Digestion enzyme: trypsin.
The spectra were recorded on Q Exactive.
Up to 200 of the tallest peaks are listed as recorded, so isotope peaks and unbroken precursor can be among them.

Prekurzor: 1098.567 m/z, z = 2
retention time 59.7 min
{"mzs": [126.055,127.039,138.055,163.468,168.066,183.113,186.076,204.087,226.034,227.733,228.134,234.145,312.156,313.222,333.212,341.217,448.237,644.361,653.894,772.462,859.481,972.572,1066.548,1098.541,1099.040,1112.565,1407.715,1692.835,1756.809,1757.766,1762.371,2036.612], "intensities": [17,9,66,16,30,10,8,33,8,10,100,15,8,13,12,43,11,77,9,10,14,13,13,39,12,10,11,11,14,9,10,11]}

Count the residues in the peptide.
21 residues in total.

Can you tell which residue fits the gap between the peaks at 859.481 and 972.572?
The spacing comes out at 113.091. That corresponds to leucine or isoleucine (L/I), residue mass 113.084.

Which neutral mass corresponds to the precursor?
2195.119 Da, obtained as 2 × (m/z − 1.00728).

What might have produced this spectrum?
GAVLVSDM[Oxidation]SSNFLSKPVDVSK, 0.99

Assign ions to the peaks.
234.145 (y2), 333.212 (y3), 448.237 (y4), 644.361 (y6), 772.462 (y7), 859.481 (y8), 972.572 (y9), 228.134 (b3), 341.217 (b4), 1692.835 (y16-CH4SO), 313.222 (a4), 312.156 (PVD internal)

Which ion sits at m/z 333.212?
The peak at m/z 333.212 is assigned to y3, which represents the last 3 residues (VSK), charge 1+.

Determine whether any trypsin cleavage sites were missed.
Missed cleavages: none.

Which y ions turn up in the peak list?
y2, y3, y4, y6, y7, y8 and y9.

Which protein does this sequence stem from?
Phosphoserine aminotransferase (A0A480X8D9), residues 193 to 213; the same sequence is also encoded elsewhere (other genes: 2).